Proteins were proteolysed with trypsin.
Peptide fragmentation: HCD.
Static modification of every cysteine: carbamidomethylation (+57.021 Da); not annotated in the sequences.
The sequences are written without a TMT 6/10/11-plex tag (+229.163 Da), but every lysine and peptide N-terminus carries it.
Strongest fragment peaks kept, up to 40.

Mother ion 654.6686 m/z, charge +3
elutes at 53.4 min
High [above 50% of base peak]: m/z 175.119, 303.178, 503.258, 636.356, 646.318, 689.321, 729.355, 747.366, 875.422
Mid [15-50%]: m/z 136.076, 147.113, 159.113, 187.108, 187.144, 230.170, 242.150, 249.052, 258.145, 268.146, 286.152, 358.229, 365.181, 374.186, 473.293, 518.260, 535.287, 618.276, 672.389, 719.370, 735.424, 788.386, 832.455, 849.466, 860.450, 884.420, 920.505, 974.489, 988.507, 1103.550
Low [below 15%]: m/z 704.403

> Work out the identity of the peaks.
175.119 -> y(1); 303.178 -> y(2); 503.258 -> y(4); 689.321 -> y(6); 788.386 -> y(7); 875.422 -> y(8); 974.489 -> y(9); 358.229 -> b(1); 518.260 -> b(2); 646.318 -> b(3); 747.366 -> b(4); 860.450 -> b(5); 988.507 -> b(6); 286.152 -> y(2)-NH3; 729.355 -> b(4)-H2O; 719.370 -> a(4); 832.455 -> a(5); 159.113 -> int. VS-CO; 187.108 -> int. VS; 242.150 -> int. LQ; 258.145 -> int. SVA; 230.170 -> whole tag

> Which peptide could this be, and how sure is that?
QCQTLQVSVADAEQR, firm, 99%

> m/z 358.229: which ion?
mz=358.229; ion=b(1); description=the first residue (Q), charge 1+

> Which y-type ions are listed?
y1, y2, y4, y6, y7, y8 and y9.